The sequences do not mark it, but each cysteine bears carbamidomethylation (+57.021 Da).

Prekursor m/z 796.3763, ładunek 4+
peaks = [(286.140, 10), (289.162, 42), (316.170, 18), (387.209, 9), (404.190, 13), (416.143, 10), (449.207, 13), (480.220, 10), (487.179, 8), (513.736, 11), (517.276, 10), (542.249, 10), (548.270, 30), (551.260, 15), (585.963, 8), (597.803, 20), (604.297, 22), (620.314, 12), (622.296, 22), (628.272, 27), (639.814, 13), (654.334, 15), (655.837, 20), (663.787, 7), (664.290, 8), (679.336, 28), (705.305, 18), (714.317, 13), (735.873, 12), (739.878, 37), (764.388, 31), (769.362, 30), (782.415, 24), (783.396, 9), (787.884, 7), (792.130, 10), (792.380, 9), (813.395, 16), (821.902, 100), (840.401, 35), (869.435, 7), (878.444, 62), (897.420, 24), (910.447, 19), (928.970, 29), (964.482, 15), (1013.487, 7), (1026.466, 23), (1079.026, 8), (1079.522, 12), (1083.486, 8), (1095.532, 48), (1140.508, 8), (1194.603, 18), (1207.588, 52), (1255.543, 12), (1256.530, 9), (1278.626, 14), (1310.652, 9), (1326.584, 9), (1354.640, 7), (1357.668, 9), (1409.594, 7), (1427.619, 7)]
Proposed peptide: NEVHAAFAGEGGDATLN[+0.9840]GLYVGQGAQHLDNR
Estimated confidence: high
Modifications: deamidation on N17
Formula: C135H204N42O48
Theoretical neutral mass: 3181.4813 Da
Bonds covered: 23 of 30
Protein match: FeS assembly protein SufD (sufD, Q1DD58)
Residues: 273-303
Organism: Myxococcus xanthus
Observed mass: 3181.476 Da
Identified fragments: 289.162 (y2); 404.190 (y3); 517.276 (y4); 654.334 (y5); 910.447 (y8); 1095.532 (y10); 548.270 (y10 2+); 1194.603 (y11); 597.803 (y11 2+); 1357.668 (y12); 679.336 (y12 2+); 735.873 (y13 2+); 764.388 (y14 2+); 821.902 (y15 2+); 878.444 (y16 2+); 585.963 (y16 3+); 928.970 (y17 2+); 964.482 (y18 2+); 1079.026 (y21 2+); 1207.588 (y24 2+); 480.220 (b4); 551.260 (b5); 622.296 (b6); 769.362 (b7); 840.401 (b8); 897.420 (b9); 1026.466 (b10); 513.736 (b10 2+); 1083.486 (b11); 542.249 (b11 2+); 1140.508 (b12); 1255.543 (b13); 628.272 (b13 2+); 1326.584 (b14); 663.787 (b14 2+); 1427.619 (b15); 714.317 (b15 2+); 813.395 (y15-NH3 2+); 869.435 (y16-H2O 2+); 1013.487 (y19-NH3 2+); 1409.594 (b15-H2O); 705.305 (b15-H2O 2+); 792.130 (precursor-NH3 4+); 286.140 (int(LN[+0.9840]G)); 449.207 (int(N[+0.9840]GLY)); 664.290 (b14 2+ isotope); 792.380 (precursor-NH3 4+ isotope); 1079.522 (y21 2+ isotope)

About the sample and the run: organism=Myxococcus xanthus DK 1622. The study asks how the phosphorylated single-domain response regulator EpsW activates exopolysaccharide biosynthesis in Myxococcus xanthus. It compares whole-cell proteomes of an epsW deletion mutant and wild type, and uses MiniTurbo proximity labelling (mTurbo-EpsW versus an sfGFP-mTurbo control) in wild type, difE and difD difG mutant backgrounds to find EpsW interaction partners. Recorded for this sample: strain: DK1622 background; material: cells. The protein sample was treated with trypsin for digestion. The measurements used Orbitrap Exploris 480 as the mass spectrometer and HCD for fragmentation.